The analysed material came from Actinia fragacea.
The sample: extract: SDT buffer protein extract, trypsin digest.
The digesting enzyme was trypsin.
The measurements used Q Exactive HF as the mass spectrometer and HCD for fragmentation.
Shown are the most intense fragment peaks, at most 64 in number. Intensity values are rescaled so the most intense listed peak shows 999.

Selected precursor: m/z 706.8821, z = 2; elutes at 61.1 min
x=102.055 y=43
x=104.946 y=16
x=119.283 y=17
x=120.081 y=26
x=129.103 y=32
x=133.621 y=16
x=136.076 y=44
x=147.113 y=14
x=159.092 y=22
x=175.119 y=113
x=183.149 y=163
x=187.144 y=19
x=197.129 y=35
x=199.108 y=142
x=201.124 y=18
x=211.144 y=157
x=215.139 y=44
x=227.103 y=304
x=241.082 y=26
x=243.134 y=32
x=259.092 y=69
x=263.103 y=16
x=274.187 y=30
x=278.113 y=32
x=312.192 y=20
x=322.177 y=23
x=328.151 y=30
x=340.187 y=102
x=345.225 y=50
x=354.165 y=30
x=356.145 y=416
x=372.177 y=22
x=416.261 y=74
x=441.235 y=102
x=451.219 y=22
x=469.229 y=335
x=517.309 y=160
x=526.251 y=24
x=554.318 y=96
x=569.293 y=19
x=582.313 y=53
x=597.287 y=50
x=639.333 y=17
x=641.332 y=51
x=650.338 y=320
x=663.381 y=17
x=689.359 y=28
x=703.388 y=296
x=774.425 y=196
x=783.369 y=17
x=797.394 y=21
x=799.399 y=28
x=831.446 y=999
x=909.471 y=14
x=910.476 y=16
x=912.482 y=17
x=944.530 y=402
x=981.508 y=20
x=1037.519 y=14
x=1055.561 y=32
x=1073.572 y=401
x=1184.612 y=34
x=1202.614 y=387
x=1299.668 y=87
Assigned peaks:
immonium E	102.055
immonium W	159.092
y1	175.119
a2	183.149
internal PE-CO	199.108
b2	211.144
internal EL-CO	215.139
internal PE	227.103
internal EE-H2O	241.082
internal EL	243.134
internal EE	259.092
y2	274.187
a3	312.192
b3-H2O	322.177
b3	340.187
y3	345.225
internal EEL-H2O	354.165
internal PEE	356.145
internal EEL	372.177
y4	416.261
a4	441.235
b4-H2O	451.219
b4	469.229
y5	517.309
internal PEELG	526.251
a5	554.318
b5	582.313
internal PEELGA	597.287
b6	639.333
y12-H2O^2	641.332
y12^2	650.338
y6	703.388
y7	774.425
y8	831.446
y9	944.530
y10-H2O	1055.561
y10	1073.572
y11-H2O	1184.612
y11	1202.614
y12	1299.668
Call: LPEELGAWTAAVR (0.99)
Modified residues: none | Molecular formula: C64H101N17O19 | Monoisotopic mass: 1411.7460 Da | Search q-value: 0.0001 | Source protein: Uncharacterized protein LOC116306116 (LOC116306116, A0A6P8IXB5) | Protein positions: 220-232 | Peptide ends: one end was not made by the enzyme | Order not shown by the fragments: none